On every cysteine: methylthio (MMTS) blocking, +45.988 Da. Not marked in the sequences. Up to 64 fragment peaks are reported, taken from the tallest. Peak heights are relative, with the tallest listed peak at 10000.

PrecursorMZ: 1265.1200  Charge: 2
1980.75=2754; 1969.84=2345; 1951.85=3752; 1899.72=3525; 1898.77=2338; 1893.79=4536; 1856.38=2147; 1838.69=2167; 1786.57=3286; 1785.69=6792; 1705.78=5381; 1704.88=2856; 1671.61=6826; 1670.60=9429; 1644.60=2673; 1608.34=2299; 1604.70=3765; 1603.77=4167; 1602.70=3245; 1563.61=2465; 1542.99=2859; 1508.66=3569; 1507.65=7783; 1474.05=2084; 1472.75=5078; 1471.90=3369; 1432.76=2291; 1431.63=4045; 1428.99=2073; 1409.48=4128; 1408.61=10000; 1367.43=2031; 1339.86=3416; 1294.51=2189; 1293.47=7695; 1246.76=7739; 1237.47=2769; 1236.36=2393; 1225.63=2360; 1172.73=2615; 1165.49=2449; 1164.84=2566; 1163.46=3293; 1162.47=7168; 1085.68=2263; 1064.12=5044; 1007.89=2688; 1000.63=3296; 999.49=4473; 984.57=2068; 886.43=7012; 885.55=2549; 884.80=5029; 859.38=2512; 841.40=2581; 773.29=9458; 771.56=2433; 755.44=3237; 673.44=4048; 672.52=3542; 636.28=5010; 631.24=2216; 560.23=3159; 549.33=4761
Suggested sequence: SLSDLDLDYVDMYLIH[+15.9949]APFGTK (prob. 60%); SLSDLDLDYVDMYLIHAP[+15.9949]FGTK (prob. 40%)
These differ only in where the modification sits.
From protein: NADP-dependent oxidoreductase domain-containing protein (BEMITA_LOCUS11961, A0A9P0AK84) | Location: 115-136 | Precursor neutral mass: 2528.225 Da
Peak labels (top candidate): 549.33 = y5+, 631.24 = b6+, 773.29 = y7+, 841.40 = b8-H2O+, 859.38 = b8+, 886.43 = y8+, 999.49 = y9+, 1000.63 = y9+ isotope, 1007.89 = y17++, 1064.12 = y18++, 1162.47 = y10+, 1163.46 = y10+ isotope, 1164.84 = y20++, 1236.36 = b11+, 1293.47 = y11+, 1294.51 = y11+ isotope, 1367.43 = b12+, 1408.61 = y12+, 1409.48 = y12+ isotope, 1507.65 = y13+, 1508.66 = y13+ isotope, 1670.60 = y14+, 1671.61 = y14+ isotope, 1785.69 = y15+, 1786.57 = y15+ isotope, 1898.77 = y16+, 1980.75 = b17+

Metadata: Species: Bemisia tabaci. The sample: material: whole adult insects; medium: cotton seedlings. Proteins were subjected to digestion with trypsin. The instrument was LTQ Orbitrap Velos. Low-resolution MS/MS; allow 0.5 m/z on fragment masses.